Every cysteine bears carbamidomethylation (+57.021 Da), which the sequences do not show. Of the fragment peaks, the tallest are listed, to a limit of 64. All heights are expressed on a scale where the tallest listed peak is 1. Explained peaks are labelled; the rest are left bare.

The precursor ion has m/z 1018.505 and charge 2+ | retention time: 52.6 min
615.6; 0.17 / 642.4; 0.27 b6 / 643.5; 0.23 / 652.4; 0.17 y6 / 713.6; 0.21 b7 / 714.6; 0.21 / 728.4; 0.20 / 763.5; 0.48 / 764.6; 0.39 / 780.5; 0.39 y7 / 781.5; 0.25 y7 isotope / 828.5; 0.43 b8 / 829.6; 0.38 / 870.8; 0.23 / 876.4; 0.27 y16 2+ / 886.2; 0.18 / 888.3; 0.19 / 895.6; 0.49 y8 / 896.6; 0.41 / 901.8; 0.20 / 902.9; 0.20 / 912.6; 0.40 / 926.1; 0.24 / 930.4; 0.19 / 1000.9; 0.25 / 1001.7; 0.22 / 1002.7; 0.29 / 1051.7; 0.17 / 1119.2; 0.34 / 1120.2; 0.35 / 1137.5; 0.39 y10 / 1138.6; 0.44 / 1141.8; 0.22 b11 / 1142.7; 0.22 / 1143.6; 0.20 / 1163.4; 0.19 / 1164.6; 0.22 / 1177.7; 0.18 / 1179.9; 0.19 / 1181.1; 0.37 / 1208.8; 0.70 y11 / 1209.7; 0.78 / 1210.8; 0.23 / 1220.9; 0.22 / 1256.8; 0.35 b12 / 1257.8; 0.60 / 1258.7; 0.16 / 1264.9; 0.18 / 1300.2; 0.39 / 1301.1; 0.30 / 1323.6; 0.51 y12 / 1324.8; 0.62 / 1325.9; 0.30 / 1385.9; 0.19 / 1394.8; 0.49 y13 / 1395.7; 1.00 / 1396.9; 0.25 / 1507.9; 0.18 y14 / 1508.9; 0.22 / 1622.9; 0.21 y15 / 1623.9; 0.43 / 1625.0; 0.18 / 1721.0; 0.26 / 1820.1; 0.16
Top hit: VSVKDIADAIEDQGYDVAK
Reliability: 99%
Share of listed intensity explained: 28% | Protein match: Copper chaperone CopZ (copZ, O32221) | Position in protein: 51-69 | Taxon: Bacillus subtilis | Measured neutral mass: 2034.995 Da | Residues whose order the peaks leave open: V1-V3, I10-E11, G14-K19

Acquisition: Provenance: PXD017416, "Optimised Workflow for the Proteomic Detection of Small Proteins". Source species: Bacillus subtilis subsp. subtilis str. 168. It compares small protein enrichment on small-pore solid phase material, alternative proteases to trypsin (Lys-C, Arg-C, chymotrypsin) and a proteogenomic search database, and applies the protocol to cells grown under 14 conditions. Conditions of this sample: strain: 168 trp+; material: cells (intracellular proteins); extract: Arg-C digest; method: LTQ Orbitrap Elite, CID. Proteins were proteolysed with trypsin. Fragmentation by CID. Fragments were measured at unit resolution, so match them within 0.5 m/z.